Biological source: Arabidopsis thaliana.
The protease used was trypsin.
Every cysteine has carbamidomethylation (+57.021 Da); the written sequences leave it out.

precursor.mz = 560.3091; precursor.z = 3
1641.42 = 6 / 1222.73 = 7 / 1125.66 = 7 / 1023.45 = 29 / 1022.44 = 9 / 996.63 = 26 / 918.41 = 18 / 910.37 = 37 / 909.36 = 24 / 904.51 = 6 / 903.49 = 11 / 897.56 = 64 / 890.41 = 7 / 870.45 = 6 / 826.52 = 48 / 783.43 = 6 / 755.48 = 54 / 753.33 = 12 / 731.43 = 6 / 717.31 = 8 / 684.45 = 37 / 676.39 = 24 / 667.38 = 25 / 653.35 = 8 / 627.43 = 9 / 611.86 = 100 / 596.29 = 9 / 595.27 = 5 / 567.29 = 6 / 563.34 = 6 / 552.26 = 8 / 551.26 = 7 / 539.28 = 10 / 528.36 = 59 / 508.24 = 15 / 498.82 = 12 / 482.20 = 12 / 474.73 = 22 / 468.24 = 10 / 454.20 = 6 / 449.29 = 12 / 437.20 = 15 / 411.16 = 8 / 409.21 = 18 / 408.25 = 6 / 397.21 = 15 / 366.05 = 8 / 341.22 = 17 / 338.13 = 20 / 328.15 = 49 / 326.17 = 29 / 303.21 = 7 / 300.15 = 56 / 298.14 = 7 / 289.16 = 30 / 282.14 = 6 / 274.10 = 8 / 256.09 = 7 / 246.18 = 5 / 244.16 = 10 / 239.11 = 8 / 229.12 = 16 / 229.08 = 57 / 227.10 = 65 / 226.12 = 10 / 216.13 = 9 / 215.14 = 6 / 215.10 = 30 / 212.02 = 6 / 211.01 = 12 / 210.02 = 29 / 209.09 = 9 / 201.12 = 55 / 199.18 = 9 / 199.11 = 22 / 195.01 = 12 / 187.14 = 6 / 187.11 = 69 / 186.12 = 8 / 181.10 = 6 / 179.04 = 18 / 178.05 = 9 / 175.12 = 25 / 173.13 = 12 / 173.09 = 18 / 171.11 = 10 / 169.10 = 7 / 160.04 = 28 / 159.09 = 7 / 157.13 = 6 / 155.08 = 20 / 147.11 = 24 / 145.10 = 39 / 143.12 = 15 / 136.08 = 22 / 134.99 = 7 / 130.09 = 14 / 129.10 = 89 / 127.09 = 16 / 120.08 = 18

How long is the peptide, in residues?
Residue count: 16.

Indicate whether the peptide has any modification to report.
Modified: yes (acetylation on the N-terminus).

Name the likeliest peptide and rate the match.
(ac)-ADVEPEVAAAGVPKKR (very strong, 99%)

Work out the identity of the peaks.
175.12 y1; 229.08 b2; 300.15 a3; 303.21 y2; 326.17 int VEP; 328.15 b3; 397.21 int PEVA; 449.29 y9++; 468.24 int PEVAA; 498.82 y10++; 528.36 y4; 539.28 int PEVAAA; 563.34 y11++; 611.86 y12++; 627.43 y5; 667.38 y13-H2O++; 676.39 y13++; 684.45 y6; 755.48 y7; 783.43 y15++; 826.52 y8; 897.56 y9; 996.63 y10; 1125.66 y11; 1222.73 y12

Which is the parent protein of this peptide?
Small ribosomal subunit protein uS19u (RPS15A, Q08112), residues 2 to 17 (not unique: other genes encoding it, 5).